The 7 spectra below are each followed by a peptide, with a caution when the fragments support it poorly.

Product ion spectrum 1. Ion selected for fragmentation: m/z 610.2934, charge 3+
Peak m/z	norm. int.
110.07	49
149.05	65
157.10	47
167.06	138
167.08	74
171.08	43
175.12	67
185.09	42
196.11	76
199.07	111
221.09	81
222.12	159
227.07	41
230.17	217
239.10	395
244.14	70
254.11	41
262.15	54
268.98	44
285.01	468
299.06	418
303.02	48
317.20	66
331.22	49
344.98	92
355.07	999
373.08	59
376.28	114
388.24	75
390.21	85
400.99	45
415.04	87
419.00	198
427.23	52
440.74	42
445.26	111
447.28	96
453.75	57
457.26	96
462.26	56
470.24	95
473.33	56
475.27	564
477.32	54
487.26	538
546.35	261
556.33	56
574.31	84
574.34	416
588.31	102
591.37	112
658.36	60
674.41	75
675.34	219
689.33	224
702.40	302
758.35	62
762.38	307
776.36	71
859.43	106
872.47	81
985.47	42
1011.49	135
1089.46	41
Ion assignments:
  175.12 y1 +R
  390.21 y4 +GTG
  487.26 y5 +P
  244.14 y5++
  588.31 y6 +T
  675.34 y7 +S
  762.38 y8 +S
  859.43 y9 +P
  331.22 b1 +(+229.16)-T
  388.24 b2 +G
  475.27 b3 +S
  574.34 b4 +V
  702.40 b5 +Q
  470.24 y5-NH3
  457.26 b3-H2O
  556.33 b4-H2O
  872.47 b7-H3PO4
  447.28 a3
  546.35 a4
  674.41 a5
  230.17 whole tag
Plausible peptides:
1) (+229.16)-TGSVQTS(+79.97)PSSTPGTGR (good, 85%)
2) (+229.16)-TGSVQT(+79.97)SPSSTPGTGR (speculative, 15%)
Too few site-determining ions to place the modification firmly.
Bonds covered: 12 of 15
Taxon: Mus musculus
Precursor neutral mass: 1827.858 Da

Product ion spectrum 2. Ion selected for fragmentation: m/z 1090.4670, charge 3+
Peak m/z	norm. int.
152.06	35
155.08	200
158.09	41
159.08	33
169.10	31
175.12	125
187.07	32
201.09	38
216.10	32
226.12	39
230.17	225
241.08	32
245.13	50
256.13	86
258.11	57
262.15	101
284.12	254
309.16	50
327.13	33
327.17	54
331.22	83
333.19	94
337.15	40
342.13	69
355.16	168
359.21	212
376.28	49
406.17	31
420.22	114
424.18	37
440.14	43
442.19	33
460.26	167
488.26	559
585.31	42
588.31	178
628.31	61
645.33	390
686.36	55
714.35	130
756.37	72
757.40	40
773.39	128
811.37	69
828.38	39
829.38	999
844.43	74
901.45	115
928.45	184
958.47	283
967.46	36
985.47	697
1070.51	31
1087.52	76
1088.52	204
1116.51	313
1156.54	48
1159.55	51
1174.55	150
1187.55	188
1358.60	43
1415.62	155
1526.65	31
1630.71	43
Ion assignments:
  175.12 y1 +R
  262.15 y2 +S
  333.19 y3 +A
  420.22 y4 +S
  588.31 y6 +PA
  645.33 y7 +G
  773.39 y8 +Q
  844.43 y9 +A
  901.45 y10 +G
  958.47 y11 +G
  1087.52 y12 +E
  1174.55 y13 +S
  359.21 b1 +(+229.16)-E
  488.26 b2 +E
  585.31 b3 +P
  714.35 b4 +E
  829.38 b5 +D
  928.45 b6 +V
  985.47 b7 +G
  1116.51 b8 +M
  1187.55 b9 +A
  158.09 y1-NH3
  245.13 y2-NH3
  628.31 y7-NH3
  756.37 y8-NH3
  1156.54 y13-H2O
  1358.60 y15-H3PO4
  1415.62 y16-H3PO4
  1630.71 y18-H3PO4
  811.37 b5-H2O
  967.46 b7-H2O
  331.22 a1
  460.26 a2
  686.36 a4
  1088.52 a8
  1159.55 a9
  155.08 PG internal
  159.08 AS internal
  169.10 AP internal
  187.07 GE internal
  201.09 EA internal
  216.10 SQ internal
  226.12 APG internal
  256.13 PAS internal
  258.11 GEA internal
  284.12 PGE internal
  327.17 PASA internal
  342.13 PED internal
  355.16 APGE internal
  442.19 PGEAS internal
  230.17 whole tag
Plausible peptides:
1) (+229.16)-EEPEDVGMAPGEASQGS(+79.97)DSEGGAQGPASASR (fair, 80%)
2) (+229.16)-EEPEDVGMAPGEASQGSDS(+79.97)EGGAQGPASASR (speculative, 15%)
Too few site-determining ions to place the modification firmly.
Taxon: Mus musculus
Precursor neutral mass: 3268.379 Da

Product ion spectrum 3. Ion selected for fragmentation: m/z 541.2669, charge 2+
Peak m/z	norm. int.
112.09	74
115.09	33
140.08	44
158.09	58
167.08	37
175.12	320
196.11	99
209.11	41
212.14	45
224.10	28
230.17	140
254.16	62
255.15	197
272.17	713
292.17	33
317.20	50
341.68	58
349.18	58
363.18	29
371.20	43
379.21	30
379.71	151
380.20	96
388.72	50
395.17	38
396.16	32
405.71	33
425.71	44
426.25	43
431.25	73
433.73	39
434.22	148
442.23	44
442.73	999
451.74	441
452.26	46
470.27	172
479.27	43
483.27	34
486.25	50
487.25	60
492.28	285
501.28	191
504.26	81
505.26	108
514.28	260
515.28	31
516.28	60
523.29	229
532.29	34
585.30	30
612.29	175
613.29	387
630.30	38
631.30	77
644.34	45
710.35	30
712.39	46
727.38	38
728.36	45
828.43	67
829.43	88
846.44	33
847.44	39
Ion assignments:
  175.12 y1 +R
  272.17 y2 +P
  470.27 y4 +PT
  317.20 b1 +(+229.16)-S
  431.25 b2 +N
  158.09 y1-NH3
  254.16 y2-H2O
  255.15 y2-NH3
  452.26 y4-H2O
  514.28 b3-H3PO4
  712.39 b5-H3PO4
  492.28 p-H3PO4++
  112.09 imm. R-NH3
  230.17 whole tag
Plausible peptides:
1) (+229.16)-SNT(+79.97)PTPR (tentative, 60%)
2) (+229.16)-SNTPT(+79.97)PR (speculative, 35%)
Too few site-determining ions to place the modification firmly.
Precursor neutral mass: 1080.519 Da

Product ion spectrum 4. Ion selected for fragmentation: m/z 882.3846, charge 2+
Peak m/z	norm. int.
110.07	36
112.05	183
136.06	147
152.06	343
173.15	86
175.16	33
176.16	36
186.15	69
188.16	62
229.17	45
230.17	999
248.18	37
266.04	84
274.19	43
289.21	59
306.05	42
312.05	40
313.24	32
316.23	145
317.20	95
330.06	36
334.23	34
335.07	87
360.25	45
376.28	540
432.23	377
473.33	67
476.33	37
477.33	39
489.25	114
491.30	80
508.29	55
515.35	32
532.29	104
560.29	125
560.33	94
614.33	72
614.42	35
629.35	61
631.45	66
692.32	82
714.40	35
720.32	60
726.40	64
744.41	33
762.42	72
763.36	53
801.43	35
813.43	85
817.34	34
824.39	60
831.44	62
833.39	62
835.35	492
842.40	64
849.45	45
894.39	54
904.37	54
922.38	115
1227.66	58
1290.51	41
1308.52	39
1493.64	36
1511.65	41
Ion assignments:
  376.28 y1 +K(+229.16)
  491.30 y2 +D
  317.20 b1 +(+229.16)-S
  432.23 b2 +D
  489.25 b3 +G
  560.29 b4 +A
  720.32 b5 +C(+57.02)
  835.35 b6 +D
  922.38 b7 +S
  560.33 y3-H3PO4
  744.41 y5-H3PO4
  831.44 y6-H3PO4
  817.34 b6-H2O
  904.37 b7-H2O
  1290.51 b11-H3PO4
  289.21 a1
  532.29 a4
  692.32 a5
  894.39 a7
  833.39 p-H3PO4++
  230.17 whole tag
Plausible peptides:
1) (+229.16)-SDGAC(+57.02)DSPSS(+79.97)DK(+229.16) (fair, 80%)
2) (+229.16)-SDGAC(+57.02)DSPS(+79.97)SDK(+229.16) (speculative, 10%)
3) (+229.16)-SDGAC(+57.02)DS(+79.97)PSSDK(+229.16) (speculative, 5%)
Too few site-determining ions to place the modification firmly.
Taxon: Mus musculus
Precursor neutral mass: 1762.755 Da

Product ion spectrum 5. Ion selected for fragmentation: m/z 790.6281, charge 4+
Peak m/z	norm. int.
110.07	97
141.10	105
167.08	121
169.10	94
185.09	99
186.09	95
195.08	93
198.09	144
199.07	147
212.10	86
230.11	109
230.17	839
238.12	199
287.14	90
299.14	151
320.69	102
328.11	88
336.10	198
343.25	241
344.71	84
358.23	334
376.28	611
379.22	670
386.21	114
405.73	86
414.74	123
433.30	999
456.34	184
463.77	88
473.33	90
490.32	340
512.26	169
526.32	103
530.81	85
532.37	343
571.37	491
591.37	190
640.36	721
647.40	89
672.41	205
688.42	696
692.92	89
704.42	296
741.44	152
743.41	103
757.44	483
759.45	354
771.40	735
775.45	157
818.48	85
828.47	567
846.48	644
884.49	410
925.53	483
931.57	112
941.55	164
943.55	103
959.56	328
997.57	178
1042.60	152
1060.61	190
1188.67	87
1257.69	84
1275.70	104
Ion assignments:
  376.28 y1 +K(+229.16)
  433.30 y2 +G
  532.37 y3 +V
  647.40 y4 +D
  704.42 y5 +G
  775.45 y6 +A
  358.23 b1 +(+229.16)-Q
  526.32 b3 +PA
  640.36 b4 +N
  771.40 b5 +M
  884.49 b6 +I
  997.57 b7 +L
  757.44 y6-H2O
  379.22 y6-H2O++
  743.41 a5
  287.14 TGQ internal
  230.17 whole tag
Plausible peptides:
1) (+229.16)-QPANMILETGQES(+79.97)ETTSEEAGDVGK(+229.16) (speculative, 25%)
2) (+229.16)-QPANMILET(+79.97)GQESETTSEEAGDVGK(+229.16) (speculative, 20%)
3) (+229.16)-QPANMILETGQESETTS(+79.97)EEAGDVGK(+229.16) (speculative, 20%)
4) (+229.16)-QPANMILETGQESETT(+79.97)SEEAGDVGK(+229.16) (speculative, 15%)
5) other (speculative, 20%)
Too few site-determining ions to place the modification firmly.
Taxon: Mus musculus
Precursor neutral mass: 3158.483 Da

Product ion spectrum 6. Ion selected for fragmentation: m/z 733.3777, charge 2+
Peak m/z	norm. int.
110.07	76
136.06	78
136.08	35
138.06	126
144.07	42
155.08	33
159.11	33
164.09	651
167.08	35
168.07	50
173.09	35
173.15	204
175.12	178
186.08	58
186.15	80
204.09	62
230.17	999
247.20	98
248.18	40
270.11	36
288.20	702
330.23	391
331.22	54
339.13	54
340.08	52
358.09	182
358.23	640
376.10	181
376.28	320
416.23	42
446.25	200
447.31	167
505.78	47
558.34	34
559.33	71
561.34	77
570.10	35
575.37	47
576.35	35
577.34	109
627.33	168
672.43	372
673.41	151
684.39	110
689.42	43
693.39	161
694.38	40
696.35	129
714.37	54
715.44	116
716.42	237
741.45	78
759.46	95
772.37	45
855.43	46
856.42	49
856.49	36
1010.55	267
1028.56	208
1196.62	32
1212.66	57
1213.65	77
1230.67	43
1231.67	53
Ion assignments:
  376.28 y1 +K(+229.16)
  447.31 y2 +A
  575.37 y3 +Q
  672.43 y4 +P
  358.23 b1 +(+229.16)-Q
  627.33 b4 +PGD
  558.34 y3-NH3
  741.45 y5-H3PO4
  1010.55 y8-H3PO4
  505.78 y8-H3PO4++
  696.35 b5-H3PO4
  330.23 a1
  684.39 p-H3PO4++
  270.11 PGD internal
  230.17 whole tag
Plausible peptides:
1) (+229.16)-QPGDS(+79.97)PQAK(+229.16) (firm, 99%)
Bonds covered: 6 of 8
Taxon: Mus musculus
Precursor neutral mass: 1464.741 Da

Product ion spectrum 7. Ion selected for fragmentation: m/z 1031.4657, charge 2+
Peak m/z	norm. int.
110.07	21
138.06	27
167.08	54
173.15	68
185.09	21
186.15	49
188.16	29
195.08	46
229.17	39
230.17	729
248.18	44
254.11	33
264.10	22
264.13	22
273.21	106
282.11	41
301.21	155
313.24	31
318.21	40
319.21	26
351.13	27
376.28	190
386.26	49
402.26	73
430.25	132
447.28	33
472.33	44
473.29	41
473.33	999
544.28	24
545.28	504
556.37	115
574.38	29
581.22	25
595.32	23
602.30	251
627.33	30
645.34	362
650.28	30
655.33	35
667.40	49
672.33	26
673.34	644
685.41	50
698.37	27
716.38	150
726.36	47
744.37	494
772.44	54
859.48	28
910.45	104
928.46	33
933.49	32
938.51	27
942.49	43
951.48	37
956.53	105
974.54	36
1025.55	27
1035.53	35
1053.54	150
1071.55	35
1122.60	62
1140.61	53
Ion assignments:
  376.28 y1 +K(+229.16)
  473.33 y2 +P
  574.38 y3 +T
  301.21 b1 +(+229.16)-A
  430.25 b2 +E
  545.28 b3 +D
  602.30 b4 +G
  673.34 b5 +A
  744.37 b6 +A
  556.37 y3-H2O
  685.41 y4-H2O
  772.44 y5-H3PO4
  859.48 y6-H3PO4
  956.53 y7-H3PO4
  655.33 b5-H2O
  726.36 b6-H2O
  910.45 b8-H3PO4
  273.21 a1
  402.26 a2
  645.34 a5
  716.38 a6
  167.08 PS-H2O internal
  185.09 PS internal
  230.17 whole tag
Plausible peptides:
1) (+229.16)-AEDGAAPS(+79.97)PSS(+79.97)ETPK(+229.16) (tentative, 45%)
2) (+229.16)-AEDGAAPS(+79.97)PSSET(+79.97)PK(+229.16) (tentative, 40%)
3) (+229.16)-AEDGAAPS(+79.97)PS(+79.97)SETPK(+229.16) (speculative, 10%)
Too few site-determining ions to place the modification firmly.
Taxon: Mus musculus
Precursor neutral mass: 2060.917 Da

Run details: Source species: Mus musculus.